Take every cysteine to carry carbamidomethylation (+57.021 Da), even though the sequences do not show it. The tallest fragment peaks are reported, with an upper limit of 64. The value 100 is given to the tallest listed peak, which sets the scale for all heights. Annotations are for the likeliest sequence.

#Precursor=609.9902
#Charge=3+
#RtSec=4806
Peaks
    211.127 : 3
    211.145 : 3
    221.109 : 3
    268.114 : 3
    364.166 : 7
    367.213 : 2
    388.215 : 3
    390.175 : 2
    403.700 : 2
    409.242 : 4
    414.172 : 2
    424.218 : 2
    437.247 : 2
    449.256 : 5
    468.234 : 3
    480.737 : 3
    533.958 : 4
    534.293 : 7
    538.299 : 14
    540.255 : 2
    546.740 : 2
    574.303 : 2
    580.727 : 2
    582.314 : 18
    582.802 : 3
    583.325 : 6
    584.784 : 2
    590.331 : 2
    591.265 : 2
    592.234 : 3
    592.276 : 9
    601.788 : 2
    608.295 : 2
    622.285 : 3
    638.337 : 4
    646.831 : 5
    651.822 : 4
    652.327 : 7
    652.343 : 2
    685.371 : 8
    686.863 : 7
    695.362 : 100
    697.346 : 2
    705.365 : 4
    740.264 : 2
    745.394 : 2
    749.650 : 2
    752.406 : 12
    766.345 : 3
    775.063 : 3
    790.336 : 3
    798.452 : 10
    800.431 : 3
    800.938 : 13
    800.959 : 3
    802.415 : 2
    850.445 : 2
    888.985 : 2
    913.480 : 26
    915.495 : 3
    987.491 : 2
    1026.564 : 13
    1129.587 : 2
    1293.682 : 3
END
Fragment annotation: {"y4": 538.299, "y5 +F": 685.371, "y6 +I": 798.452, "y7 +D": 913.480, "y8 +I": 1026.564, "y9^2 +H": 582.314, "y10^2 +E": 646.831, "y11^2 +P": 695.362, "y13^2 +PI": 800.431, "y13^3": 533.958, "b7": 802.415, "b8 +I": 915.495, "int. PI": 211.145, "int. PIPEH": 574.303, "int. PEHID": 592.276, "y13^3 iso1": 534.293}
Call: EVPIPEHIDIFYLSR
How sure: high
Mods: none | Calculated monoisotopic mass: 1826.9567 Da | Precursor mass error: -4.3 ppm | Share of listed intensity explained: 58% | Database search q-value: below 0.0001 | Neutral mass: 1826.949 Da

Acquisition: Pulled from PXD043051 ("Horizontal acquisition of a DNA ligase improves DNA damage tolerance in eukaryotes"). Species: Adineta vaga. Sample details: material: whole animal soluble protein extract. The proteins were cleaved with trypsin. Acquisition was done on timsTOF Pro.